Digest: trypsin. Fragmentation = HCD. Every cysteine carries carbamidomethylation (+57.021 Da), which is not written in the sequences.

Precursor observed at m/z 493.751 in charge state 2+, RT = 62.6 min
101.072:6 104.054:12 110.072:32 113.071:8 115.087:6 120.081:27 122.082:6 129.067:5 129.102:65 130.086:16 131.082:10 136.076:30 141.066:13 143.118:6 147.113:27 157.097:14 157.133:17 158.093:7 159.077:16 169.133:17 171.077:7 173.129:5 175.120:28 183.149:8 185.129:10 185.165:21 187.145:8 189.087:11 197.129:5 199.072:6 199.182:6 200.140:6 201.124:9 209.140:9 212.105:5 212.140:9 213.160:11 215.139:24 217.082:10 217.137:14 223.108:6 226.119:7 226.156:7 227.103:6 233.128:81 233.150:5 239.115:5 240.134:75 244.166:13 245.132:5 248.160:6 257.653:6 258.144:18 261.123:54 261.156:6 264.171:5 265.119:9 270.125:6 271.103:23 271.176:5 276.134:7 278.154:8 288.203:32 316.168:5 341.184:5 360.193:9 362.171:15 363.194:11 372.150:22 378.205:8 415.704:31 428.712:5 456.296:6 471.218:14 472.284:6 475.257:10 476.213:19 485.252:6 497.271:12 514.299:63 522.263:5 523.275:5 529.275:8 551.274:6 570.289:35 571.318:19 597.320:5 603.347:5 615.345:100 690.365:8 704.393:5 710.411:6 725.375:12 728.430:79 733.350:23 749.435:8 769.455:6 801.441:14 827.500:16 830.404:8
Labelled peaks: {"271.103": "y2 +HD", "372.150": "y3 +T", "471.218": "y4 +V", "570.289": "y5 +V", "733.350": "y6 +Y", "830.404": "y7 +P", "415.704": "y7²⁺", "157.097": "b2 +GV", "615.345": "b6", "129.102": "a2", "226.156": "a3", "360.193": "internal-VPY", "110.072": "imm. H", "136.076": "imm. Y"}
Best candidate: GVPYVVTHD
Match probability: 0.99
Modified residues: none
Intensity explained: 26%
Bonds covered: 6 of 8